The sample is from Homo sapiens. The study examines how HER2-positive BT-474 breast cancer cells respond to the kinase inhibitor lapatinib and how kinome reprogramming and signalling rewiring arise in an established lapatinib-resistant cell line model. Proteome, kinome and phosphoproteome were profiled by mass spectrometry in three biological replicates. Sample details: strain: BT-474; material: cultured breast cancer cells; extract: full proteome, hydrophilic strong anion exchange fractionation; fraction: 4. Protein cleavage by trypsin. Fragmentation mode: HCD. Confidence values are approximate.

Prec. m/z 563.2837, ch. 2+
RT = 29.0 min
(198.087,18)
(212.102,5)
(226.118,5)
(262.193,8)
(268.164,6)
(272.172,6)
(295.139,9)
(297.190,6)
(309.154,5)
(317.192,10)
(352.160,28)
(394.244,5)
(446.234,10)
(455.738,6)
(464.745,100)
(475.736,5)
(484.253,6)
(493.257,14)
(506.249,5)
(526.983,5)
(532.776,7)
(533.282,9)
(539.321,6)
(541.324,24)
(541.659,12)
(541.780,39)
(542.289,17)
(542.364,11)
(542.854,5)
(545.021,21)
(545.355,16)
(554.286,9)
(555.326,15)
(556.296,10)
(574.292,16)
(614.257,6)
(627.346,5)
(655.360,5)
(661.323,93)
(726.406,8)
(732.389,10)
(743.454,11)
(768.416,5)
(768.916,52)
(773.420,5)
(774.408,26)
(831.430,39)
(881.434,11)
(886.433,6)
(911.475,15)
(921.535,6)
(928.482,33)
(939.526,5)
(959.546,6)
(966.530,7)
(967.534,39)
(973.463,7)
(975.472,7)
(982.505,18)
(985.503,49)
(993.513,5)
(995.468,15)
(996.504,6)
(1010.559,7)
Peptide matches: {"[Carbamyl]-PGPGLSQEAAR": "99%"}
PTMs: carbamylation on the N-terminus
Chemical formula: C46H76N16O17
Calculated monoisotopic mass: 1124.5574 Da
Precursor mass error: -4.1 ppm
Explained intensity: 47%
Protein match: Coiled-coil and C2 domain-containing protein 1A (CC2D1A, Q6P1N0)
Protein positions: 564-574
Protein's organism: Homo sapiens
Precursor neutral mass: 1124.553 Da
Order taken from the database: A9-R11
Assigned peaks:
(198.087,18) "b2+"
(212.102,5) "GPG internal"
(226.118,5) "?"
(262.193,8) "?"
(268.164,6) "PGL internal"
(272.172,6) "?"
(295.139,9) "b3+"
(297.190,6) "?"
(309.154,5) "?"
(317.192,10) "y3+"
(352.160,28) "b4+"
(394.244,5) "?"
(446.234,10) "y4+"
(455.738,6) "y9-H2O++"
(464.745,100) "y9++"
(475.736,5) "?"
(484.253,6) "y10-H2O++"
(493.257,14) "y10++"
(506.249,5) "?"
(526.983,5) "?"
(532.776,7) "?"
(533.282,9) "?"
(539.321,6) "?"
(541.324,24) "?"
(541.659,12) "?"
(541.780,39) "?"
(542.289,17) "?"
(542.364,11) "?"
(542.854,5) "?"
(545.021,21) "?"
(545.355,16) "?"
(554.286,9) "?"
(555.326,15) "?"
(556.296,10) "?"
(574.292,16) "y5+"
(614.257,6) "?"
(627.346,5) "?"
(655.360,5) "?"
(661.323,93) "y6+"
(726.406,8) "?"
(732.389,10) "?"
(743.454,11) "?"
(768.416,5) "?"
(768.916,52) "?"
(773.420,5) "?"
(774.408,26) "y7+"
(831.430,39) "y8+"
(881.434,11) "?"
(886.433,6) "?"
(911.475,15) "?"
(921.535,6) "?"
(928.482,33) "y9+"
(939.526,5) "?"
(959.546,6) "?"
(966.530,7) "?"
(967.534,39) "?"
(973.463,7) "?"
(975.472,7) "?"
(982.505,18) "?"
(985.503,49) "y10+"
(993.513,5) "?"
(995.468,15) "?"
(996.504,6) "?"
(1010.559,7) "?"